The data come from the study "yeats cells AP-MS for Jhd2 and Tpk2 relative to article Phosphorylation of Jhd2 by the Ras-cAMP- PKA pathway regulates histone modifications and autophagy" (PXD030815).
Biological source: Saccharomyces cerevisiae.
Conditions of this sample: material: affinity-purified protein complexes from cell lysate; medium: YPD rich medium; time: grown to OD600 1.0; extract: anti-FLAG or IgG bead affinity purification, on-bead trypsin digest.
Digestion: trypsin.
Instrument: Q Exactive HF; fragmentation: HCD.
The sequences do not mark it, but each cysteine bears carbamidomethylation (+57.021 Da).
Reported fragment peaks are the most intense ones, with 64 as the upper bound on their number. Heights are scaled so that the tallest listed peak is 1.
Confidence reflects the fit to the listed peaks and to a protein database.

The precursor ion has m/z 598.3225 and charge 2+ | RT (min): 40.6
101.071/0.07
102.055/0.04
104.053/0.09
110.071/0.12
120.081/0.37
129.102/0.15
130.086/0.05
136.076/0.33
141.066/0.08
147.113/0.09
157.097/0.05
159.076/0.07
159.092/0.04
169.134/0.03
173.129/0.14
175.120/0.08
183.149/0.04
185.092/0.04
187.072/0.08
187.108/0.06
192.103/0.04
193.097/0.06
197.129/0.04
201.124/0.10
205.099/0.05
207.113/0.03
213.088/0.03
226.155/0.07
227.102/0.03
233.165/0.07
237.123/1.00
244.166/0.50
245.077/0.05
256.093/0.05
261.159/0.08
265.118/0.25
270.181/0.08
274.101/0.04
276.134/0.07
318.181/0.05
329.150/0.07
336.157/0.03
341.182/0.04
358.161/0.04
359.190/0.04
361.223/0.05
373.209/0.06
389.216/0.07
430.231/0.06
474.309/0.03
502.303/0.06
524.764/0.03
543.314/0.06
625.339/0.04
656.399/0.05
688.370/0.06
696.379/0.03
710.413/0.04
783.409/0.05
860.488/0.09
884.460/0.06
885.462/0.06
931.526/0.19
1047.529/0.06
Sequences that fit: {"TYAGFLLADPK": 0.99}
Modified residues: none | Chemical formula: C57H86N12O16 | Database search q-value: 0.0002 | Protein: Elongation factor 2 (EFT1, P32324) | Protein positions: 713-723 | Protein's organism: Saccharomyces cerevisiae | Neutral mass: 1194.630 Da | Cleavage: one end was not made by the enzyme
Fragment assignments:
| m/z | ion |
|---|---|
| 120.081 | F immonium |
| 129.102 | y1-H2O+ |
| 130.086 | y1-NH3+ |
| 136.076 | Y immonium |
| 147.113 | y1+ |
| 159.076 | internal-AD-CO |
| 185.092 | internal-DP-CO |
| 187.072 | internal-AD |
| 205.099 | internal-GF |
| 213.088 | internal-DP |
| 226.155 | y2-H2O+ |
| 233.165 | internal-FL-CO |
| 237.123 | a2+ |
| 244.166 | y2+ |
| 261.159 | internal-FL |
| 265.118 | b2+ |
| 276.134 | internal-AGF |
| 318.181 | internal-GFL |
| 336.157 | b3+ |
| 341.182 | y3-H2O+ |
| 359.190 | y3+ |
| 389.216 | internal-AGFL |
| 430.231 | y4+ |
| 543.314 | y5+ |
| 656.399 | y6+ |
| 860.488 | y8+ |
| 931.526 | y9+ |